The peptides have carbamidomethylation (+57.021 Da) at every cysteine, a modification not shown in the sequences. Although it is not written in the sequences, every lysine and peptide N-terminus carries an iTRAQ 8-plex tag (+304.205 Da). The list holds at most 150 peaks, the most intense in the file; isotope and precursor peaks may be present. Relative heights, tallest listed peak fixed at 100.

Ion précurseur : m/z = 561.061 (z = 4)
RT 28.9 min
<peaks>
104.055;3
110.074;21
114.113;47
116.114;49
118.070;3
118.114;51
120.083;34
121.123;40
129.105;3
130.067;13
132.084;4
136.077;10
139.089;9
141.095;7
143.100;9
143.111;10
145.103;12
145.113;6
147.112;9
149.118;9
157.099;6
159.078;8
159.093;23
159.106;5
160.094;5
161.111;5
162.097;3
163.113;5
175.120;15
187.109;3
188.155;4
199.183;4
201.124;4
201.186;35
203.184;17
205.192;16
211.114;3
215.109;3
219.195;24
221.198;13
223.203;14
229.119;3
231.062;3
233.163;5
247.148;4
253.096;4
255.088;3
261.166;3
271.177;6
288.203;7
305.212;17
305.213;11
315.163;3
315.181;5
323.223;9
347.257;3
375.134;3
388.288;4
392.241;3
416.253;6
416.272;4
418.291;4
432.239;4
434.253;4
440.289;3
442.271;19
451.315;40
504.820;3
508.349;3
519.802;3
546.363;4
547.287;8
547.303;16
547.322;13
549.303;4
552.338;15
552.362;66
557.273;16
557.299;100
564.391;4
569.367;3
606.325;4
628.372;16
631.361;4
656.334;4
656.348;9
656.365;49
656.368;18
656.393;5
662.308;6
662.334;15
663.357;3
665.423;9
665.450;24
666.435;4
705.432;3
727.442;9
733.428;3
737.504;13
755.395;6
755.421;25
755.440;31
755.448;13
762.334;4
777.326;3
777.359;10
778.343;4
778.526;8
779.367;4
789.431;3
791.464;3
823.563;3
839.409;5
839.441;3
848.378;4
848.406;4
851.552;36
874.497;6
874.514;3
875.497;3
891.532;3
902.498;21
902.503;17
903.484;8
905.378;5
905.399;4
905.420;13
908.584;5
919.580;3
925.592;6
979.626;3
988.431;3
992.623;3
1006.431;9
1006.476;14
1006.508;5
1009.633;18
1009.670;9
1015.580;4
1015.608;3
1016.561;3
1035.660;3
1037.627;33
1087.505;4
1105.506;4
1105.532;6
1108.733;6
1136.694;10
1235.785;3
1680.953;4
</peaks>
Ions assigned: 175.120 [y1+] | 288.203 [y2+] | 547.303 [y4+] | 662.334 [y5+] | 777.359 [y6+] | 848.406 [y7+] | 905.420 [y8+] | 1006.476 [y9+] | 1105.532 [y10+] | 737.504 [b1+] | 851.552 [b2+] | 1037.627 [b3+] | 1136.694 [b4+] | 1235.785 [b5+] | 271.177 [y2-NH3+] | 1087.505 [y10-H2O+] | 823.563 [a2+] | 1009.633 [a3+] | 104.055 [immonium M] | 159.093 [immonium W] | 305.213 [cleaved tag] | 114.113 [tag reporter] | 116.114 [tag reporter] | 118.114 [tag reporter]
Best match: KNWVVTGADDMQIR
Conf.: 99%
Calculated monoisotopic mass: 2240.2197 Da | Bonds covered: 12 of 13 | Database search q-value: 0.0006 | Source protein: Coatomer subunit beta' (COPB2, A0ABI7XSD1) | Order taken from the database: M11-Q12

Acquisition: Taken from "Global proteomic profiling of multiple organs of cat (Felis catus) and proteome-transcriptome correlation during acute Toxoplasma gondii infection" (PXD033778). Species of origin: Felis catus. The sample: time: 7 days post-infection. Protease: trypsin. The mass spectrometer was TripleTOF 5600.